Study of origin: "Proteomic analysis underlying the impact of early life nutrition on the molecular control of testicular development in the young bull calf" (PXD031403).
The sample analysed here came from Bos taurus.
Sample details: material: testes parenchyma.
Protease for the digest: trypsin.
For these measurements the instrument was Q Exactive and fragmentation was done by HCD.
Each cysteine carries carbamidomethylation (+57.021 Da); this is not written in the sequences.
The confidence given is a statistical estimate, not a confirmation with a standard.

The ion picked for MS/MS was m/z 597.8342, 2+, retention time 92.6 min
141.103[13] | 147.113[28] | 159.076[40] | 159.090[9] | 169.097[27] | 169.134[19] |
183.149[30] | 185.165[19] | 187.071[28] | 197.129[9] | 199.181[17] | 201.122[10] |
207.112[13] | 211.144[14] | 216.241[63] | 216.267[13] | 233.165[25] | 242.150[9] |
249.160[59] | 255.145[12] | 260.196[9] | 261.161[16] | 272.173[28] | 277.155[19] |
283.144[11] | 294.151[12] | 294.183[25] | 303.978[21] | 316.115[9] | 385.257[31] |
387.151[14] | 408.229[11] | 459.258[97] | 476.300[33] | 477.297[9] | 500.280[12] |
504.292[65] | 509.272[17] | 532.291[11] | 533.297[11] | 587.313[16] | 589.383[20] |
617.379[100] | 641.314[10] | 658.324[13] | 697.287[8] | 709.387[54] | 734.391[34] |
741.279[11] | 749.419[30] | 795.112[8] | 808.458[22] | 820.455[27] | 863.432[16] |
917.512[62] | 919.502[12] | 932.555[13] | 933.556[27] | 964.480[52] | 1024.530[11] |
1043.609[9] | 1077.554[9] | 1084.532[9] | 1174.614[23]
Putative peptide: YLPAFENVLK isolated at M+1
How sure: 75%
Next best: none found
Measured neutral mass: 1193.654 Da (M+1 peak)
Peak assignments: y1 at 147.113, a2 at 249.160, y2 at 260.196, b2 at 277.155, y8++ at 459.258, int PAFENV at 658.324, y6 at 749.419, y7 at 820.455, y8 at 917.512
Probably mixed in: DAEAFYASEVLSTNFK (3+, m/z 597.95): b2 at 187.071, y2 at 294.183, b3 at 316.115, b4 at 387.151, y4 at 509.272, b6 at 697.287, y6 at 709.387, y7 at 808.458, y9 at 1024.530